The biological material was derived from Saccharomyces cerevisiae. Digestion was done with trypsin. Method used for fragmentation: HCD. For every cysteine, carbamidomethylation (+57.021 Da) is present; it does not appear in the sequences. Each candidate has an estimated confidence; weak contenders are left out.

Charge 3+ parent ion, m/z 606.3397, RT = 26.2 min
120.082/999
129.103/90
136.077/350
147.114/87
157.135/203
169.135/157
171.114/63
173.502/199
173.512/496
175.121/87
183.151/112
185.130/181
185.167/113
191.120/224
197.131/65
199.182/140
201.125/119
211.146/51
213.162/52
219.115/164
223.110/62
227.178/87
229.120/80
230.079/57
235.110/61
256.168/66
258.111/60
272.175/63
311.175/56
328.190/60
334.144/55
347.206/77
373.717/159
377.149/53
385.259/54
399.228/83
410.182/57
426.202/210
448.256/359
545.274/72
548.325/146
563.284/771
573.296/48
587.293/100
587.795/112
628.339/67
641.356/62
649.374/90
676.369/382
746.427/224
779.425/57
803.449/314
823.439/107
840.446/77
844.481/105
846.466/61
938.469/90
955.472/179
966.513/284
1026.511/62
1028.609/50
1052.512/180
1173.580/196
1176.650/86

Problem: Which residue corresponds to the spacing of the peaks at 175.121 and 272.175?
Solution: The separation is 97.054, consistent with proline (P) at residue mass 97.053.

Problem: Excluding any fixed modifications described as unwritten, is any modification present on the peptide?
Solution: Modifications to report: none.

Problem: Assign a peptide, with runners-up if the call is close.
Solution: ALVDIEPIYGPTYLPR
Confidence: 99%

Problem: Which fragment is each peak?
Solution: 175.12 [y1]; 272.18 [y2]; 385.26 [y3]; 548.33 [y4]; 649.37 [y5]; 746.43 [y6]; 373.72 [y6++]; 803.45 [y7]; 966.51 [y8]; 1176.65 [y10]; 185.13 [b2]; 399.23 [b4]; 641.36 [b6]; 157.14 [a2]; 328.19 [internal LVD]; 136.08 [immonium Y]

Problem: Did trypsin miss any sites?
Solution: None.

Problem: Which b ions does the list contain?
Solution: b2, b4 and b6.